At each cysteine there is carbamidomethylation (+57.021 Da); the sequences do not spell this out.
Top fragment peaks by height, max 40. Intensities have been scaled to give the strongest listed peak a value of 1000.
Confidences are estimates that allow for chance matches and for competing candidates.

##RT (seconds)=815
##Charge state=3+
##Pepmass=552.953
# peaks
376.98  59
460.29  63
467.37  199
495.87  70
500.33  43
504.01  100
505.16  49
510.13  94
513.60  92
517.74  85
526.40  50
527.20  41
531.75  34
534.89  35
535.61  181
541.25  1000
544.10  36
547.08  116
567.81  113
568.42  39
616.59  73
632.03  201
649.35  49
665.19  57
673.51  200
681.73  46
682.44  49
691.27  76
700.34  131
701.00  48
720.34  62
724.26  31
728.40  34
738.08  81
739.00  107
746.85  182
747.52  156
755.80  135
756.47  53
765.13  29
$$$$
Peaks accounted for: 649.35 y5; 720.34 y6; 567.81 y9^2; 632.03 y10^2; 700.34 y11^2; 467.37 y11^3; 510.13 y12^3; 682.44 b11^2; 673.51 b11-H2O^2; 746.85 b12-H2O^2; 547.08 precursor-H2O^3
Candidate peptides: {"EQHKREEAIQNFK": "99%"}
Modified residues: none; Monoisotopic mass: 1655.8380 Da; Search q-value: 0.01; From protein: Transcription elongation regulator 1 (TCERG1, O14776); Location: 892-904; Protein's organism: Homo sapiens; Precursor neutral mass: 1655.837 Da; Residues the ladder does not order: R5-E7, I9-N11, F12-K13

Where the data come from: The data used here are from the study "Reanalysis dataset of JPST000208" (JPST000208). Species of origin: Homo sapiens. Experimental condition: material: cultured cells; health: colorectal cancer; mixed cell lines: SW480 (non-metastatic) and SW620 (metastatic). Digestion was done with trypsin. The experiment used LTQ Orbitrap Velos as its mass spectrometer. Fragment m/z values are accurate only to about 0.5.